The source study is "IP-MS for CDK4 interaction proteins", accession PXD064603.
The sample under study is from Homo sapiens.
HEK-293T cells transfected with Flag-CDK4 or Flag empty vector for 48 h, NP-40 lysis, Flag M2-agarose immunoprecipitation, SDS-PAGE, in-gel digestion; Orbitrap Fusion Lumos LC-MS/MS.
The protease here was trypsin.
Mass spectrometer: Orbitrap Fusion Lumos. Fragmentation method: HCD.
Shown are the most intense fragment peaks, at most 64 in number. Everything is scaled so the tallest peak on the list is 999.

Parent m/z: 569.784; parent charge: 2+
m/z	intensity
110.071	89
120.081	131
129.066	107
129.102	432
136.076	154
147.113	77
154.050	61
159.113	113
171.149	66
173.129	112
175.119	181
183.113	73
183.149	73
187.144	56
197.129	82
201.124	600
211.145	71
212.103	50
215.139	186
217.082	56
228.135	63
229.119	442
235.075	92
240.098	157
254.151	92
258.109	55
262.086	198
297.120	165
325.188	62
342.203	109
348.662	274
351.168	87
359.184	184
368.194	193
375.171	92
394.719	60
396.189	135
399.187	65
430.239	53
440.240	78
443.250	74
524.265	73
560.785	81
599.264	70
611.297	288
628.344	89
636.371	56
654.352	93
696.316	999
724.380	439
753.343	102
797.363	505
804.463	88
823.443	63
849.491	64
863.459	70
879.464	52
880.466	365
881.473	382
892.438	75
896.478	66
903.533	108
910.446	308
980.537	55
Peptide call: DLLTPC[Propionamide]YSR
Probability: 70%
Other possibilities: anything else (prob. 30%)
Labelled peaks: 136.076 (immonium Y), 175.119 (y1), 201.124 (a2), 229.119 (b2), 342.203 (b3), 348.662 (y5^2), 399.187 (y6^2), 443.250 (b4), 599.264 (y4), 696.316 (y5), 797.363 (y6), 892.438 (y7-H2O), 910.446 (y7)